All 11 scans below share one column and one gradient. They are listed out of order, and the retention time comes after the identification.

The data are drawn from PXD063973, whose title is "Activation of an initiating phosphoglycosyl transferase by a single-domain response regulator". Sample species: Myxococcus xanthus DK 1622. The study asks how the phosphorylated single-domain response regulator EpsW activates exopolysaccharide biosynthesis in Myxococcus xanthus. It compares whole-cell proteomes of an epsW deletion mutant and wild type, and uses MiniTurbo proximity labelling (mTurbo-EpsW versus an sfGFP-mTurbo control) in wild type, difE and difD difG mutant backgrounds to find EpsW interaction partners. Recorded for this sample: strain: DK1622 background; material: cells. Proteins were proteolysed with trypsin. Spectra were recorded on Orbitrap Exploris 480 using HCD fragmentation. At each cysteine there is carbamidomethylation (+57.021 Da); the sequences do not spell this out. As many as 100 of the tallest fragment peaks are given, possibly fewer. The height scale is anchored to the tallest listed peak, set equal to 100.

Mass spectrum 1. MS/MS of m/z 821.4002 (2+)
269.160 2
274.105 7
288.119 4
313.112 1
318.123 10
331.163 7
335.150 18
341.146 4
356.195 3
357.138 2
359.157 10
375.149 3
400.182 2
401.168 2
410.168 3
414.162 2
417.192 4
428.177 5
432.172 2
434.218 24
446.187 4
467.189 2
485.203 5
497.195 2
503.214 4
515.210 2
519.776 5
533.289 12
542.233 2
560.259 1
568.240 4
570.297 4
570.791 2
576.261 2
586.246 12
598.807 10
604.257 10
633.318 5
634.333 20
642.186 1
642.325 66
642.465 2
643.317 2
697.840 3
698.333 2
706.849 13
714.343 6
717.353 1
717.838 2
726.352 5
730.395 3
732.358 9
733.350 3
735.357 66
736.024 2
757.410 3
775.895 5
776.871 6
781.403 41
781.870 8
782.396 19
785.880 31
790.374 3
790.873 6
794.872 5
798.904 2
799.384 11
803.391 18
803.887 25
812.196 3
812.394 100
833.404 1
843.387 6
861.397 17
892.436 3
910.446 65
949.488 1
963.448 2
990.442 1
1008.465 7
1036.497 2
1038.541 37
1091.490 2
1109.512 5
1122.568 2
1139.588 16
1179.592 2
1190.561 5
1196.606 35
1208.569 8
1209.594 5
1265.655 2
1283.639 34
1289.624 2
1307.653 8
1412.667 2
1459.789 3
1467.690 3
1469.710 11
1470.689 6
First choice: ATGESGTKEFTVVCR
How sure: 0.99
Annotation: y2 at 335.15, y3 at 434.22, y4 at 533.29, y5 at 634.33, y6 at 781.40, y7 at 910.45, y8 at 1038.54, y8^2+ at 519.78, y9 at 1139.59, y9^2+ at 570.30, y10 at 1196.61, y10^2+ at 598.81, y11 at 1283.64, y11^2+ at 642.33, y12 at 1412.67, y12^2+ at 706.85, y13 at 1469.71, y13^2+ at 735.36, y14^2+ at 785.88, b4 at 359.16, b5 at 446.19, b6 at 503.21, b7 at 604.26, b8 at 732.36, b9 at 861.40, b10 at 1008.47, b11 at 1109.51, b12 at 1208.57, b13 at 1307.65, b14 at 1467.69, y2-17 at 318.12, y3-17 at 417.19, y7-18 at 892.44, y9-17 at 1122.57, y10-17 at 1179.59, y11-18^2+ at 633.32, y12-18^2+ at 697.84, y12-17^2+ at 698.33, y13-18^2+ at 726.35, y14-18^2+ at 776.87, b4-18 at 341.15, b5-18 at 428.18, b6-18 at 485.20, b7-18 at 586.25, b8-18 at 714.34, b9-18 at 843.39, b10-18 at 990.44, b11-18 at 1091.49, b12-18 at 1190.56, b13-18 at 1289.62, a4 at 331.16, a7 at 576.26, a9 at 833.40, precursor-18^2+ at 812.39, GES internal at 274.11, TGE internal at 288.12, TGES internal at 375.15
Eluted at 15.5 min

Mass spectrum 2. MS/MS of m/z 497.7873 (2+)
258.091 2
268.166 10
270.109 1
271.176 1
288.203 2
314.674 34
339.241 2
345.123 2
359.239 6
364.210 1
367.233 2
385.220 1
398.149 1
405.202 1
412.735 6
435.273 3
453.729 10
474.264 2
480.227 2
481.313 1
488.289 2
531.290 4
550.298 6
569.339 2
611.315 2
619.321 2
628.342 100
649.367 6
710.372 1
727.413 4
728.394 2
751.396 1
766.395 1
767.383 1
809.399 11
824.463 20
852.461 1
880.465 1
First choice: GLPVPGDALR
How sure: 0.99
Annotation: y2 at 288.20, y3 at 359.24, y4 at 474.26, y5 at 531.29, y6 at 628.34, y6^2+ at 314.67, y7 at 727.41, y7^2+ at 364.21, y8 at 824.46, y8^2+ at 412.74, b3 at 268.17, b4 at 367.23, y2-17 at 271.18, y6-17 at 611.32, a4 at 339.24, PGD internal at 270.11
Eluted at 23.5 min

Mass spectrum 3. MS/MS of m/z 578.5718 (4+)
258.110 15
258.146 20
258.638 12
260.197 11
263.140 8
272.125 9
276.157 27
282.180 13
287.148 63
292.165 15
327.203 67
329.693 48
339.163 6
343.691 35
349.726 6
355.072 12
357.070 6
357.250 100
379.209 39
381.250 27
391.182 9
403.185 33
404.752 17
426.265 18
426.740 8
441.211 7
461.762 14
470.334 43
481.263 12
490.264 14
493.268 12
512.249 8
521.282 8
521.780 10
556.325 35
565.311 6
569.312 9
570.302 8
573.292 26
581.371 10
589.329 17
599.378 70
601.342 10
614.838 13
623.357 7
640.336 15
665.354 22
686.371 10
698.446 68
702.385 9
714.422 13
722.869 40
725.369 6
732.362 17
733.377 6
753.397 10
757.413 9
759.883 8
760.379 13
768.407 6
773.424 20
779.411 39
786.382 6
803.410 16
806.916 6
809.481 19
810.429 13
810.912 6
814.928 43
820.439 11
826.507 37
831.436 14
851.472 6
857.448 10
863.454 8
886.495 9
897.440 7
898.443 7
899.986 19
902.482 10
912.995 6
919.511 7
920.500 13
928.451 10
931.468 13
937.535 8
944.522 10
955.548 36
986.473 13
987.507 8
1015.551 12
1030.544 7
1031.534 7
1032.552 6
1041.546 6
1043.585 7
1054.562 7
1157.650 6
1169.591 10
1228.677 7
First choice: VNIVYKPATGNAQEQVELPLK
How sure: 0.99
Annotation: y2 at 260.20, y3 at 357.25, y4 at 470.33, y5 at 599.38, y6 at 698.45, y6^2+ at 349.73, y7 at 826.51, y8 at 955.55, b3 at 327.20, b5 at 589.33, b10 at 1043.59, b12 at 1228.68, b12^2+ at 614.84, y5-18 at 581.37, y7-17 at 809.48, y7-18^2+ at 404.75, y8-18 at 937.54, y10-17^2+ at 569.31, PATGN internal at 441.21, NIVY internal at 490.26, PATGNA internal at 512.25
Probable co-eluting peptide: HGAHLGIALDGDADRLIVVDEK (4+), giving y2 at 276.16, y3 at 391.18, b4 at 403.19, b6 at 573.29, b7 at 686.37, b8 at 757.41, y10 at 1157.65
Eluted at 25.3 min

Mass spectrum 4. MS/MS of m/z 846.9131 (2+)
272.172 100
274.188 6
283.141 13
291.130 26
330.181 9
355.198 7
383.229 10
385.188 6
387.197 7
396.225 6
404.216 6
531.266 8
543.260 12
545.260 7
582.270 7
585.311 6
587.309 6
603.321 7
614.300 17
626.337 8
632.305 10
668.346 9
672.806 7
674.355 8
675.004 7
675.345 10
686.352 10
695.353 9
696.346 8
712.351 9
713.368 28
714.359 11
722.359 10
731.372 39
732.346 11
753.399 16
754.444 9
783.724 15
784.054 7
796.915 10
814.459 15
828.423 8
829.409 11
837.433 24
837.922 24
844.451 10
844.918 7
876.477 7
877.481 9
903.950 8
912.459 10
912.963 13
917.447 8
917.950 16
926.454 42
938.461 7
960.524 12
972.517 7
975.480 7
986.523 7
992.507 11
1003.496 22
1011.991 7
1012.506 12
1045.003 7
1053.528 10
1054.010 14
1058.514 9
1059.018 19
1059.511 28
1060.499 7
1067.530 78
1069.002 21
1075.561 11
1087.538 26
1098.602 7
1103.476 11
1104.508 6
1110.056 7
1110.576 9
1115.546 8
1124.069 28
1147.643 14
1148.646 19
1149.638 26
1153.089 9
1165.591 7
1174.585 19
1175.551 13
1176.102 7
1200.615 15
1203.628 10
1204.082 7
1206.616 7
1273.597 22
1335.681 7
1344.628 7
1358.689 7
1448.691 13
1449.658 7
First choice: GYNGTIDQIGSSIDPR
How sure: 0.99
Annotation: y2 at 272.17, y3 at 387.20, y5 at 587.31, y6 at 674.36, y7 at 731.37, y8 at 844.45, y9 at 972.52, y10 at 1087.54, y11 at 1200.62, y13 at 1358.69, y7-18 at 713.37, b12-18 at 1175.55, precursor-18^2+ at 837.92
Eluted at 23.8 min

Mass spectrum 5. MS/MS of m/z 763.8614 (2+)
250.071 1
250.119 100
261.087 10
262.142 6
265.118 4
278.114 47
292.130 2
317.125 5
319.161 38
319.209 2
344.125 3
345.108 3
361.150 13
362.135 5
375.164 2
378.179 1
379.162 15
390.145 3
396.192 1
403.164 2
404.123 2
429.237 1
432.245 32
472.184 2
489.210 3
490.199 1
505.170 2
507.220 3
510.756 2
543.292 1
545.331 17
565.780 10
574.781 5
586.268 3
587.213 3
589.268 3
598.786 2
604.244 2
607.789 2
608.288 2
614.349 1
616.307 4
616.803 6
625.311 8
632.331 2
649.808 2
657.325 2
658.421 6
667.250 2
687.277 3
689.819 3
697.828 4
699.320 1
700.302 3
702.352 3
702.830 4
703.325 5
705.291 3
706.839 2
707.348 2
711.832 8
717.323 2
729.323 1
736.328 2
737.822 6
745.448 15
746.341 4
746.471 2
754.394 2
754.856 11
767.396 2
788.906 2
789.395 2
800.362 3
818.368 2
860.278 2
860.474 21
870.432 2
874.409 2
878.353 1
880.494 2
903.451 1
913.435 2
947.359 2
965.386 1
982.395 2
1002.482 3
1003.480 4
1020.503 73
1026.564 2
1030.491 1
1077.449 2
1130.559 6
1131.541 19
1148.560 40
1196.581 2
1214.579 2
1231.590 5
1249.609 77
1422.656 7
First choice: NYTQCDSLLLGDK
How sure: 0.99
Annotation: y2 at 262.14, y3 at 319.16, y4 at 432.25, y5 at 545.33, y6 at 658.42, y7 at 745.45, y8 at 860.47, y9 at 1020.50, y9^2+ at 510.76, y10 at 1148.56, y10^2+ at 574.78, y11 at 1249.61, y11^2+ at 625.31, y12^2+ at 706.84, b2 at 278.11, b3 at 379.16, b4 at 507.22, b5 at 667.25, b8 at 982.40, y9-17 at 1003.48, y10-18 at 1130.56, y10-17 at 1131.54, y10-18^2+ at 565.78, y11-18 at 1231.59, y11-18^2+ at 616.31, b2-17 at 261.09, b3-18 at 361.15, b3-17 at 362.14, b4-18 at 489.21, b4-17 at 490.20, a2 at 250.12, precursor-18^2+ at 754.86, YT internal at 265.12, TQC internal at 390.15, QCD internal at 404.12, DSLL internal at 429.24, TQCD internal at 505.17
Eluted at 22.8 min

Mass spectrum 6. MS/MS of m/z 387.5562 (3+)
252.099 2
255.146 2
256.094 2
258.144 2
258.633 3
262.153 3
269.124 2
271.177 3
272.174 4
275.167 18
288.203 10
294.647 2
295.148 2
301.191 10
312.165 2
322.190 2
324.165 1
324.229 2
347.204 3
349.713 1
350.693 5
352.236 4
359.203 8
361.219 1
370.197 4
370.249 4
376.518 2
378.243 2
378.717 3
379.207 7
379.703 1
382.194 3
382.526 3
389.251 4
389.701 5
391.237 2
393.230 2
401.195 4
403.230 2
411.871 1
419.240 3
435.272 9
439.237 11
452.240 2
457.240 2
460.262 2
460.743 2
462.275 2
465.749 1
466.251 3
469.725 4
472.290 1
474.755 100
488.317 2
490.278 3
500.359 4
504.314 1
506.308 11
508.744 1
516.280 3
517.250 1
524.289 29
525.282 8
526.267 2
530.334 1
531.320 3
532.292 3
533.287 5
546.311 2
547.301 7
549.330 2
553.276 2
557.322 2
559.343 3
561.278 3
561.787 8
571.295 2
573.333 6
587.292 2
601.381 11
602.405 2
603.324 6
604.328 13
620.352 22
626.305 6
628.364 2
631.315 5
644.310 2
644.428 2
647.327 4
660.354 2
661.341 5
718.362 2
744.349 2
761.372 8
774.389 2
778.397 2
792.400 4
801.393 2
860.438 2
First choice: LVAVNDAFRR
How sure: 0.99
Annotation: y4 at 549.33, y4^2+ at 275.17, y6 at 778.40, y6^2+ at 389.70, y7^2+ at 439.24, y8^2+ at 474.76, y9^2+ at 524.29, y5-17 at 647.33, y5-17^2+ at 324.17, y6-17 at 761.37, y7-17 at 860.44, y8-18^2+ at 465.75
Eluted at 17.8 min

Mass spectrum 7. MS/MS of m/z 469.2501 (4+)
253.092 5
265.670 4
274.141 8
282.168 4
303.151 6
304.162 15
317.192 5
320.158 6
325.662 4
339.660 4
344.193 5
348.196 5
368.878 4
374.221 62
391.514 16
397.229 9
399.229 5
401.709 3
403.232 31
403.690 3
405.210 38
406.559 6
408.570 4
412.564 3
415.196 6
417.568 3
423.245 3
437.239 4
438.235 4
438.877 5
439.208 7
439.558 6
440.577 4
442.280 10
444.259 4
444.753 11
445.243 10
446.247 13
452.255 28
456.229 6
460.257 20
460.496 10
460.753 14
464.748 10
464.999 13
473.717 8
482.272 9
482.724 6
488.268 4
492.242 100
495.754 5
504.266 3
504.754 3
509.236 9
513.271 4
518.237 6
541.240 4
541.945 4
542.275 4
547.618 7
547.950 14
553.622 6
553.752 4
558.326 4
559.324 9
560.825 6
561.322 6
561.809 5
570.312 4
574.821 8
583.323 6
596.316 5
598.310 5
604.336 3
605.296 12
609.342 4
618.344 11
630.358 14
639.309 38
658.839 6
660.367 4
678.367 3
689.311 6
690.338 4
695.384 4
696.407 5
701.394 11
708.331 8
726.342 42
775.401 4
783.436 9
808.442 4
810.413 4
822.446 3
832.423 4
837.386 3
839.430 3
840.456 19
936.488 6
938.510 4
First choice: SKQTLHDKPISFSTER
How sure: 0.99
Annotation: y2 at 304.16, y3 at 405.21, y4 at 492.24, y5 at 639.31, y5^2+ at 320.16, y6 at 726.34, y7 at 839.43, y8 at 936.49, y11^2+ at 658.84, y11^3+ at 439.56, y14^3+ at 553.62, y15^3+ at 596.32, b3 at 344.19, b4 at 445.24, b5 at 558.33, b6 at 695.38, b6^2+ at 348.20, b7 at 810.41, b8 at 938.51, b10^2+ at 574.82, b11^2+ at 618.34, b11^3+ at 412.56, y6-18 at 708.33, b8-18^2+ at 460.75, b11-18^2+ at 609.34, precursor-18^4+ at 464.75, precursor-17^4+ at 465.00, HD internal at 253.09
Probable co-eluting peptide: HGFQAHGAASAHAALEAAR (4+), giving y3 at 317.19, y5 at 559.32, y6 at 630.36, y7 at 701.39
Eluted at 12.7 min

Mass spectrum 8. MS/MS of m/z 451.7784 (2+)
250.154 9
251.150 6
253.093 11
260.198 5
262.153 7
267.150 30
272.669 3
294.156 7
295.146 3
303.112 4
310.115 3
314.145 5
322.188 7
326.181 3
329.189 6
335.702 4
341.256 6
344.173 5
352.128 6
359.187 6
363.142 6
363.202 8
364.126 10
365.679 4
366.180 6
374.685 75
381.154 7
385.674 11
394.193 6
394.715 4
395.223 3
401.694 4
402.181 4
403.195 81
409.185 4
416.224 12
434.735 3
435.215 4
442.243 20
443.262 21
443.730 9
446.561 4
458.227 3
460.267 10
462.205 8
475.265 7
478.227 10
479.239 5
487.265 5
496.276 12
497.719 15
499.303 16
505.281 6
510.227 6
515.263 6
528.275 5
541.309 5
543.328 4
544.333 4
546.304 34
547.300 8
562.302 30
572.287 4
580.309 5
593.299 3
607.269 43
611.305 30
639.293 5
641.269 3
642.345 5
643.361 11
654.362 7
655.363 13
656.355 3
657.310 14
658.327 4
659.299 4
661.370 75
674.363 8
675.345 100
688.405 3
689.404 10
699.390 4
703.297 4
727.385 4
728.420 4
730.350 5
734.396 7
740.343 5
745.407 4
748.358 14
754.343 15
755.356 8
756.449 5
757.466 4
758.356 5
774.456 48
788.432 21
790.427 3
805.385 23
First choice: KLVGGGMLK
How sure: 0.99
Annotation: y2 at 260.20, y5 at 505.28, y6 at 562.30, y7 at 661.37, y8 at 774.46, b3 at 341.26, b7 at 643.36, b7^2+ at 322.19, b8 at 756.45, precursor-17^2+ at 443.26
Eluted at 14.4 min

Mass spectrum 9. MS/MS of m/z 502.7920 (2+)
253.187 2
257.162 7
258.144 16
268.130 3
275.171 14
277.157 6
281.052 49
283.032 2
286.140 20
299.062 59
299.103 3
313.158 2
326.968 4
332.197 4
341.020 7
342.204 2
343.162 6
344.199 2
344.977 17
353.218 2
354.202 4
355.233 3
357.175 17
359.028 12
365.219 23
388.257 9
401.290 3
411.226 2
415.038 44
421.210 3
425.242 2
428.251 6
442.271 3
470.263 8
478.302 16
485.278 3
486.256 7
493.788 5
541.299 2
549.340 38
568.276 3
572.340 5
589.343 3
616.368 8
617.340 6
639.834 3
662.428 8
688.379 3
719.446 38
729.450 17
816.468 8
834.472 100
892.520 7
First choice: GLDGLALFAK
How sure: 0.99
Annotation: y3 at 365.22, y4 at 478.30, y5 at 549.34, y5^2+ at 275.17, y6 at 662.43, y7 at 719.45, y8 at 834.47, b3 at 286.14, b4 at 343.16, y8-18 at 816.47, b3-18 at 268.13, a3 at 258.14, precursor-18^2+ at 493.79, ALF internal at 332.20, GLAL internal at 355.23, DGLA internal at 357.18
Eluted at 31.6 min

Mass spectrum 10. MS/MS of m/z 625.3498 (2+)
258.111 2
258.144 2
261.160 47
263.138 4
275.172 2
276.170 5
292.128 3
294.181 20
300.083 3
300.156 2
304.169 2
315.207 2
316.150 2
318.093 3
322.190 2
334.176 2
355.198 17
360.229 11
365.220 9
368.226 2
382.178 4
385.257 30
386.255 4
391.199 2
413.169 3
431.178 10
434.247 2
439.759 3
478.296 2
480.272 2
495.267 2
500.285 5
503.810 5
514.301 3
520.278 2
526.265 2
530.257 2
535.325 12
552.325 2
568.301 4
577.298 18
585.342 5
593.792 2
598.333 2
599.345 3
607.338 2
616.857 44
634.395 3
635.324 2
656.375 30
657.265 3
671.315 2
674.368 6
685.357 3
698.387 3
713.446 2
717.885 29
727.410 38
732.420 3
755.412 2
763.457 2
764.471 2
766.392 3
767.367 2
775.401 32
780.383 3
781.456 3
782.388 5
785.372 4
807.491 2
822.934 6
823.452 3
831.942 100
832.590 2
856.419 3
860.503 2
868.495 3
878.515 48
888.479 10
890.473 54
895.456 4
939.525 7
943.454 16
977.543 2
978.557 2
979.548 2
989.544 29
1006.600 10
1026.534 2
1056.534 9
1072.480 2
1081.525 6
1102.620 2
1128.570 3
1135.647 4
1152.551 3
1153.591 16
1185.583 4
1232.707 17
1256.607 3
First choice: FLVYAGVDPLR
How sure: 0.99
Annotation: y3 at 385.26, y4 at 500.29, y6 at 656.38, y7 at 727.41, y8 at 890.47, y9 at 989.54, y10 at 1102.62, b2 at 261.16, b3 at 360.23, y3-17 at 368.23, YAG internal at 292.13, VYA internal at 334.18, VYAG internal at 391.20
Probable co-eluting peptide: VILDSDPEKPFVGLAFK (3+), giving y2 at 294.18, y3 at 365.22, y5 at 535.33, y6 at 634.40, y8 at 878.52, y10 at 1135.65, y11 at 1232.71
Eluted at 31.0 min

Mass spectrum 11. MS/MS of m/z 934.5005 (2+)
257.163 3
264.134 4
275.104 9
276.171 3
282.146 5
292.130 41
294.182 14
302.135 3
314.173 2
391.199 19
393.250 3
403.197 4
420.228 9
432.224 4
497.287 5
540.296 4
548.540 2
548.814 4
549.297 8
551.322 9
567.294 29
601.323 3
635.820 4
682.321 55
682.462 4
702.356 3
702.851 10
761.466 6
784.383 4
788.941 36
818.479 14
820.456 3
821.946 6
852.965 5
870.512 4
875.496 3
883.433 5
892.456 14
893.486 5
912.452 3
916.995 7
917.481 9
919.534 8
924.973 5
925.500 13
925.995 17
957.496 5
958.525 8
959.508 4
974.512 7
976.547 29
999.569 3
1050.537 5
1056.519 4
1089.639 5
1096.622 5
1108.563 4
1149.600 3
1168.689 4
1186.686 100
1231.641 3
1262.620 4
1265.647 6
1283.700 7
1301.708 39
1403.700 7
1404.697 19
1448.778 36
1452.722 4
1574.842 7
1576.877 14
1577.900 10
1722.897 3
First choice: YQKFDPIGTGPLGTVFK
How sure: 0.99
Annotation: y2 at 294.18, y3 at 393.25, y5 at 551.32, y7 at 761.47, y8 at 818.48, y9 at 919.53, y10 at 976.55, y11 at 1089.64, y12 at 1186.69, y13 at 1301.71, y14 at 1448.78, y15 at 1576.88, y15^2+ at 788.94, y16^2+ at 852.97, b2 at 292.13, b3 at 420.23, b4 at 567.29, b5 at 682.32, b7 at 892.46, b9 at 1050.54, b15 at 1574.84, y2-18 at 276.17, y12-18 at 1168.69, y13-18 at 1283.70, b2-17 at 275.10, b3-17 at 403.20, a2 at 264.13, precursor-18^2+ at 925.50, precursor-17^2+ at 926.00, QK internal at 257.16, KFD internal at 391.20
Eluted at 31.0 min